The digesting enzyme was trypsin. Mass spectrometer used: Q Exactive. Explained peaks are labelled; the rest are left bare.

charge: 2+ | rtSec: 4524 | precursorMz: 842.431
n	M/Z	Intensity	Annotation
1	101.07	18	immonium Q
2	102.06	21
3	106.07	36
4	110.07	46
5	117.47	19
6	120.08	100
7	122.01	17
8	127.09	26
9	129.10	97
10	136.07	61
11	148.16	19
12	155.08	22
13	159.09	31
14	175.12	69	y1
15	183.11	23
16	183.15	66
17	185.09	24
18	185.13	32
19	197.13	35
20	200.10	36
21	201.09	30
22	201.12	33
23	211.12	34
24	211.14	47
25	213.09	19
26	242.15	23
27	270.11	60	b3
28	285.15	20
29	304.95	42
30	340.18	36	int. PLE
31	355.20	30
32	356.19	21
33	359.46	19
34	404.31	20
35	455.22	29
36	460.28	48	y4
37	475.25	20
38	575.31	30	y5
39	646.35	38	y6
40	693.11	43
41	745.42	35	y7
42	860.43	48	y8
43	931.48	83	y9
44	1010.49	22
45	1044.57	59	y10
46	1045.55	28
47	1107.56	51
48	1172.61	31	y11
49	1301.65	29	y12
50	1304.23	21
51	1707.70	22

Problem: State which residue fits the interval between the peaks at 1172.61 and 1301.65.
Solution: That is a gap of 129.04, so it matches glutamate (E) (residue mass 129.04).

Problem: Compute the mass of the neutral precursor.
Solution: 1682.847 Da [(m/z − 1.00728) × 2].

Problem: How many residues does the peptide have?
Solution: 16 residues in total.

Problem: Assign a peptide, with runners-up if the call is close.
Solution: DGPLEQLADVADTLAR
Conf.: 99%

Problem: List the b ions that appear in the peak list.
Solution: b3.

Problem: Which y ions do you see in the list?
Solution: y1, y4, y5, y6, y7, y8, y9, y10, y11 and y12.